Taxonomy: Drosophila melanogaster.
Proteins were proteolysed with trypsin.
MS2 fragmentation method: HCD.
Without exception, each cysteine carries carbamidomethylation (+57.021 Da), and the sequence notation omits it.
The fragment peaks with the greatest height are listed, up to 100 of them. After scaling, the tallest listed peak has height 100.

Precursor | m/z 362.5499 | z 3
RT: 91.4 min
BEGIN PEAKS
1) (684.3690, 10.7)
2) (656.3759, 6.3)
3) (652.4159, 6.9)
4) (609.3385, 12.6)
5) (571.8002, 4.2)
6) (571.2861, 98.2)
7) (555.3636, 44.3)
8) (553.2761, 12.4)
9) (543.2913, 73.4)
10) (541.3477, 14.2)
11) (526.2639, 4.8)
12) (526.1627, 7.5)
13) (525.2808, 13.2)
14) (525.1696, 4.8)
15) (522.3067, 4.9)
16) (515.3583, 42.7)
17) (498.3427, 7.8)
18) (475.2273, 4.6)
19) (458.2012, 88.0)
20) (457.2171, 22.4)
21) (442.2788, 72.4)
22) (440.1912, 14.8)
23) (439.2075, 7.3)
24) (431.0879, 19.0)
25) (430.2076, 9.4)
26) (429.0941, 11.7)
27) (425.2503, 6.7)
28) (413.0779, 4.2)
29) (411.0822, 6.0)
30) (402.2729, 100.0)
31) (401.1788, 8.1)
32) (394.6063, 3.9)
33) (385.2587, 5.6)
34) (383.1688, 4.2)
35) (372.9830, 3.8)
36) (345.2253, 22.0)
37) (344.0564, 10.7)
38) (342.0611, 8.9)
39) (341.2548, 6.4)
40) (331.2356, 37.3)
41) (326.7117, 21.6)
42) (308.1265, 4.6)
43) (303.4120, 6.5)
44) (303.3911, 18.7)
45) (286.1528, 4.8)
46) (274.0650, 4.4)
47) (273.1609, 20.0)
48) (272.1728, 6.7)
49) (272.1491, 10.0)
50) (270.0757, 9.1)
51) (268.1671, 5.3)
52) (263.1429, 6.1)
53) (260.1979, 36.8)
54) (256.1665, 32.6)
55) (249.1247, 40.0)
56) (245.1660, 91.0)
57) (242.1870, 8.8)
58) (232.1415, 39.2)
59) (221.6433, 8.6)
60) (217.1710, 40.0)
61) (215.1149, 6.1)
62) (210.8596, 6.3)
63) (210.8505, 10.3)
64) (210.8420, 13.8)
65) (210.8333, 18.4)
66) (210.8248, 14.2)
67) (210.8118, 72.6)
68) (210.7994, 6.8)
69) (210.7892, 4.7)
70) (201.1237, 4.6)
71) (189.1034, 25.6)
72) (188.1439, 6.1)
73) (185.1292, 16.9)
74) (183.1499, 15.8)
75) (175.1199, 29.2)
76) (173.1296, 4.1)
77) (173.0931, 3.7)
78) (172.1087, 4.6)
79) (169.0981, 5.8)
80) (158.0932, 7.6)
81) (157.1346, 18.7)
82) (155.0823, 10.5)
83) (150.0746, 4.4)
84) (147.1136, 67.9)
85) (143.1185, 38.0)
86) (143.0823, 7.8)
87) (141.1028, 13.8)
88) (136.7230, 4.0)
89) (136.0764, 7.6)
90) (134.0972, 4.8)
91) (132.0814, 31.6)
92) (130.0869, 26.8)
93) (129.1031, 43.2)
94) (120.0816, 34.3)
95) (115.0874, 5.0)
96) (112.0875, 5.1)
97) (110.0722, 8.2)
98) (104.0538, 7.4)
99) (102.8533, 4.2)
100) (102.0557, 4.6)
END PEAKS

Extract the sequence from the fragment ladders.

Taking the precursor at m/z 362.5499 with its charge of 3+, we get a neutral mass of 1084.628 Da.

The y series is read from the C-terminus and starts from water plus a proton (19.018):
y1 147.1136: +128.0958 = K
y2 260.1979: +113.0843 = L/I
y3 331.2356: +71.0377 = A
y4 402.2729: +71.0373 = A
y5 515.3583: +113.0854 = L/I
How far from the last y ion to MH+? 570.28 = a gap, left open

Start at 1.007 (a proton) and follow the b series from the N-terminus:
b2 286.1528: +285.1455 = perhaps E + R, or V + W (order unknown)
b3 401.1788: +115.0260 = D
b4 458.2012: +57.0224 = G
b5 571.2861: +113.0849 = L/I
b6 684.3690: +113.0829 = L/I

The steps fix {285.1455}DGLLAALK, where a mass stands for residues that they leave open. I and L are not distinguished.

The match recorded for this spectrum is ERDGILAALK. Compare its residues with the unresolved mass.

285.1455: ER, 285.144 by calculation
Whole peptide: calculated 1084.624 Da, measured 1084.628.

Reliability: confident
Fragment annotation:
- 102.0557: a1
- 112.0875: immonium R-17
- 129.1031: y1-18
- 130.0869: y1-17
- 147.1136: y1
- 242.1870: y2-18
- 256.1665: internal-LAA
- 260.1979: y2
- 286.1528: b2
- 331.2356: y3
- 383.1688: b3-18
- 401.1788: b3
- 402.2729: y4
- 430.2076: a4
- 440.1912: b4-18
- 458.2012: b4
- 515.3583: y5
- 543.2913: a5
- 553.2761: b5-18
- 571.2861: b5
- 656.3759: a6
- 684.3690: b6